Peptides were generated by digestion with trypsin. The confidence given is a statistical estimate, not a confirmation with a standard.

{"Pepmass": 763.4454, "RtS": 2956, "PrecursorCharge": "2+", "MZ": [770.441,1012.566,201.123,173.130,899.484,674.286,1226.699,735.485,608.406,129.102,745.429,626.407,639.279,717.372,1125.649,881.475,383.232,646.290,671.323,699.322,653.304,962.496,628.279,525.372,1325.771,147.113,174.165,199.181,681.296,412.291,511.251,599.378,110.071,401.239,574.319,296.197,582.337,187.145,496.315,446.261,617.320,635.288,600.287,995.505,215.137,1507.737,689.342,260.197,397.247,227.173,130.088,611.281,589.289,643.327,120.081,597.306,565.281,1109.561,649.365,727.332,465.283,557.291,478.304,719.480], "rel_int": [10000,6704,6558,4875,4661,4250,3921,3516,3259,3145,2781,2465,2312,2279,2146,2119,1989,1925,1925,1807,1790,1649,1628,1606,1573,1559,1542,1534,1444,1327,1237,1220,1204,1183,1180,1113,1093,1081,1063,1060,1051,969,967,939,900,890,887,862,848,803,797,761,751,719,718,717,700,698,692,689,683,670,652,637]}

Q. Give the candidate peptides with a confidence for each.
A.
1) TVVTLLEPVQGEIK [almost certain]

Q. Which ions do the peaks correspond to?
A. y1-H2O = 129.102; y1-NH3 = 130.088; y1 = 147.113; a2 = 173.130; internal-TL-CO = 187.145; internal-LL-CO = 199.181; b2 = 201.123; internal-TL = 215.137; internal-LL = 227.173; y2 = 260.197; b4-H2O = 383.232; b4 = 401.239; y4 = 446.261; b5-H2O = 496.315; internal-PVQGE = 511.251; y5-NH3 = 557.291; y5 = 574.319; y7 = 770.441; y8-H2O = 881.475; y8 = 899.484; y9 = 1012.566; y10 = 1125.649; y11 = 1226.699; y12 = 1325.771